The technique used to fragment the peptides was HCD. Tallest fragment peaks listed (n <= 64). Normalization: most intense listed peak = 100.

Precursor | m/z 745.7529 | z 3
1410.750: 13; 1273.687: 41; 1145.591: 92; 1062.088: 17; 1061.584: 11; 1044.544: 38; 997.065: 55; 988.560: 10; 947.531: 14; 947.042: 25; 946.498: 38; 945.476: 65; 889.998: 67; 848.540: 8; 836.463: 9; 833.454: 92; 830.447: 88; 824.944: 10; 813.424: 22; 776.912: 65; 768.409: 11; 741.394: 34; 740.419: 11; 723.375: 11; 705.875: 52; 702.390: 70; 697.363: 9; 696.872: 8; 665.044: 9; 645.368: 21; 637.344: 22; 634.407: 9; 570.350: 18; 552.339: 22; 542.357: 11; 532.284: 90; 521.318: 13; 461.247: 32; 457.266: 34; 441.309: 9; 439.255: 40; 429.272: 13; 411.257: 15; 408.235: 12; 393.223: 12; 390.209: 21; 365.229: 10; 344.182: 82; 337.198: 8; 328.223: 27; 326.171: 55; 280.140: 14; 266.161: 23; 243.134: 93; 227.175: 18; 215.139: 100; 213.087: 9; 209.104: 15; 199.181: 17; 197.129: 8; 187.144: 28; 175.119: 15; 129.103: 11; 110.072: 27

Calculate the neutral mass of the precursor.
2234.237 Da [(m/z − 1.00728) × 3].

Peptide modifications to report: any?
Modifications to report: none.

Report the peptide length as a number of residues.
The peptide has 21 residues.

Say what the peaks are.
a(2) (215.139) | b(2) (243.134) | y(16)++ (833.454) | y(11) (1145.591) | y(5) (532.284) | y(8) (830.447) | b(3) (344.182) | y(7) (702.390) | y(17)++ (889.998) | y(15)++ (776.912) | y(9) (945.476) | y(19)++ (997.065) | b(3)-H2O (326.171) | y(13)++ (705.875) | y(12) (1273.687) | b(4)-H2O (439.255) | y(10) (1044.544) | y(14)++ (741.394) | b(4) (457.266) | y(4) (461.247) | internal TLL (328.223) | imm(H) (110.072) | internal HK (266.161) | y(8)-NH3 (813.424) | y(12)++ (637.344) | b(5)-H2O (552.339) | y(3) (390.209) | y(6) (645.368) | internal LL (227.175) | b(5) (570.350) | y(20)++ isotope (1062.088) | internal LL-CO (199.181) | y(1) (175.119) | internal AH (209.104) | internal AAH (280.140) | a(4) (429.272) | y(13) (1410.750) | internal LAAH (393.223) | internal AAHK (408.235) | y(20)++ (1061.584) | a(5) (542.357) | y(16)-NH3++ (824.944) | internal TLLL (441.309) | y(19)+++ (665.044) | y(13)-NH3++ (697.363) | internal AHK (337.198) | y(13)-H2O++ (696.872)

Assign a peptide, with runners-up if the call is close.
LETLLLAAHKTVDQGIAASQR, almost certain, 99%